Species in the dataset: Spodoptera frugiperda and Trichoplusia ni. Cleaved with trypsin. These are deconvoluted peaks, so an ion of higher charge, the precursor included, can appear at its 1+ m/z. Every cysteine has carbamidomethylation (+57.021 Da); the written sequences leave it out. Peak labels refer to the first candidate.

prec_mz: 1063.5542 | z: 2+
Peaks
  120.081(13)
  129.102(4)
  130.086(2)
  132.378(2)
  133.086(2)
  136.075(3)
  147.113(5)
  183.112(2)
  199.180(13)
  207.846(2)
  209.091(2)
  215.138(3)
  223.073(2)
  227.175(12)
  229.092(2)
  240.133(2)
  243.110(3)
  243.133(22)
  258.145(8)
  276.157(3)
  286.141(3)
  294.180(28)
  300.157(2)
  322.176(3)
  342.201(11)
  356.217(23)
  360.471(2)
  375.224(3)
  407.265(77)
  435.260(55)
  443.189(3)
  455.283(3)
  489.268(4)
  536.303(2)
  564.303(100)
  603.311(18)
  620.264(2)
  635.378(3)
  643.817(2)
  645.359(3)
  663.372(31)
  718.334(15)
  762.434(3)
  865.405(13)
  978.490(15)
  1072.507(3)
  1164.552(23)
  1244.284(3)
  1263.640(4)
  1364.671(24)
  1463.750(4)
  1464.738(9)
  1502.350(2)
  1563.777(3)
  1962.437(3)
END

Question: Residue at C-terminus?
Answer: That is lysine (K).

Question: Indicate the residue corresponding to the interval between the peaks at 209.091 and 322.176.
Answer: The peaks are 113.085 apart, matching leucine or isoleucine (L/I) with residue mass 113.084.

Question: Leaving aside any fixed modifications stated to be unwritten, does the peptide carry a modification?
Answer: Yes, it bears cyclisation to pyroglutamate on the N-terminus.

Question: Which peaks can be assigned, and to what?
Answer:
120.081 → F immonium
129.102 → y1-H2O
130.086 → y1-NH3
147.113 → y1
199.180 → internal-LL-CO
209.091 → b2
215.138 → internal-LE-CO
227.175 → internal-LL
229.092 → internal-NN
243.133 → internal-LE
258.145 → y2-H2O
276.157 → y2
286.141 → internal-VGE
294.180 → a3
300.157 → internal-GEL
322.176 → b3
342.201 → internal-LEV
356.217 → internal-LLE
375.224 → y3
407.265 → a4
435.260 → b4
443.189 → internal-DNNV
455.283 → internal-LLEV
489.268 → y4
536.303 → a5
564.303 → b5
603.311 → y5
635.378 → a6
645.359 → b6-H2O
663.372 → b6
718.334 → y6
762.434 → b7
865.405 → y7
978.490 → y8
1164.552 → y10
1364.671 → y12
1463.750 → y13

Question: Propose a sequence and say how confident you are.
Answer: (-17.03)-QPLLEVVTVGELFDNNVEK
Match confidence: 99%

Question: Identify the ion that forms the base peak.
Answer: mz=564.303; ion=b5; description=the first 5 residues (QPLLE), charge 1+

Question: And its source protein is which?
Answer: Uncharacterized protein LOC118270264 (LOC118270264, A0A9R0D6B1, Spodoptera frugiperda), residues 520 to 538; the same sequence is also encoded elsewhere (other genes: 1).

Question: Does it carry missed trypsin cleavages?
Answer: None were missed.